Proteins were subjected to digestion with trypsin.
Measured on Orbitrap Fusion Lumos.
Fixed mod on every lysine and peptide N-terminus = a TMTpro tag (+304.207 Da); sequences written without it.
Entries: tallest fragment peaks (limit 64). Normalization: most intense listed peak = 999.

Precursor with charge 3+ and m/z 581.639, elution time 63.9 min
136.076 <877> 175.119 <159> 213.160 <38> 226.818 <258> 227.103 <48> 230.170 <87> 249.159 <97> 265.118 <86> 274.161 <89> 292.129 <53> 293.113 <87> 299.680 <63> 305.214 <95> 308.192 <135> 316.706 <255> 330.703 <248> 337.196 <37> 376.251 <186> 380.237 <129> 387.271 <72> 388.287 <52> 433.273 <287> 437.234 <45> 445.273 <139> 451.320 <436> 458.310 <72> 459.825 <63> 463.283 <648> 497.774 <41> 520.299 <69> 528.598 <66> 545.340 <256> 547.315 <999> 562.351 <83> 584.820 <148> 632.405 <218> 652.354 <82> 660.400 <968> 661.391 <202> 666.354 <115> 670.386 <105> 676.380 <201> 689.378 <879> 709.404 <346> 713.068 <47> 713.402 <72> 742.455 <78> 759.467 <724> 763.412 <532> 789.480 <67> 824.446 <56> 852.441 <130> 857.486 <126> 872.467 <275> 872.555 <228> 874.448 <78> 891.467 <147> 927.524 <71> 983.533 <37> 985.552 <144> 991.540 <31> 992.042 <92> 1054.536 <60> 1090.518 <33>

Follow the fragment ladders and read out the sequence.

The precursor at m/z 581.639, charge 3+, has a neutral mass of 1741.895 Da.

From a start of water plus a proton (19.018), the y ions read from the C-terminal end:
y1 175.119: +156.101 = R
y3 387.271: +212.152 = a gap that may be L/I + V (this step gives no order)
y4 458.310: +71.039 = A
y5 545.340: +87.030 = S
y6 676.380: +131.040 = M
y7 763.412: +87.032 = S
y8 891.467: +128.055 = Q
y9 1054.536: +163.069 = Y
Delta mass, final y ion to intact peptide (MH+): 688.37 = residues not identified by this step

b ions, from the N-terminus, starting at a proton (1.007):
b1 376.251: +375.244 = A with the terminal +304.21
b2 463.283: +87.032 = S
b4 689.378: +226.095 = a gap that may be E + P (this step gives no order)
b5 852.441: +163.063 = Y

The steps fix AS{226.095}YQSMSA{212.152}R, where a mass stands for residues that they leave open.

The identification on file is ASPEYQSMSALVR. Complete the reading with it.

The gap of 226.095 is PE, calculated 226.095.
The gap of 212.152 is LV, calculated 212.152.
Its calculated mass is 1741.899 Da, and the precursor gives 1741.895.

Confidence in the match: 99%
Peak annotations:
136.076 Imm-Y
175.119 y1
305.214 whole tag
376.251 b1
387.271 y3
437.234 y8-H2O(2+)
445.273 b2-H2O
458.310 y4
463.283 b2
545.340 y5
676.380 y6
689.378 b4
763.412 y7
824.446 a5
852.441 b5
874.448 y8-NH3
891.467 y8
1054.536 y9